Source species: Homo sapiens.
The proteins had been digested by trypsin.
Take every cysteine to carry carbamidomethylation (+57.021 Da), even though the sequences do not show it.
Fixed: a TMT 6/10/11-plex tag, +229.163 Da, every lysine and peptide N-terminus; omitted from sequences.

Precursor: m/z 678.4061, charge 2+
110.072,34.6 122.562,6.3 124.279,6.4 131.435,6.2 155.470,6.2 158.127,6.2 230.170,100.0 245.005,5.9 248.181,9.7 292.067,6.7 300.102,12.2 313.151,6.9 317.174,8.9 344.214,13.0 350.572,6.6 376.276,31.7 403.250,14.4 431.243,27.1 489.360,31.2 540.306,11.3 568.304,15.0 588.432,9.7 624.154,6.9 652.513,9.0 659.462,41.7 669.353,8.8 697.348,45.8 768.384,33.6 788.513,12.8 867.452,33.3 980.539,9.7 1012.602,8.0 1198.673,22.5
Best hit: NSHEAVLK (0.99)
Calculated monoisotopic mass: 1354.7974 Da | Precursor error: +0.1 ppm | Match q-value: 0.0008 | Observed mass: 1354.798 Da | Order not shown by the fragments: none
Peaks accounted for: 110.072 H immonium | 230.170 tag ion | 344.214 b1 | 376.276 y1 | 403.250 a2 | 431.243 b2 | 489.360 y2 | 540.306 a3 | 568.304 b3 | 588.432 y3 | 659.462 y4 | 669.353 a4 | 697.348 b4 | 768.384 b5 | 788.513 y5 | 867.452 b6 | 980.539 b7 | 1012.602 y7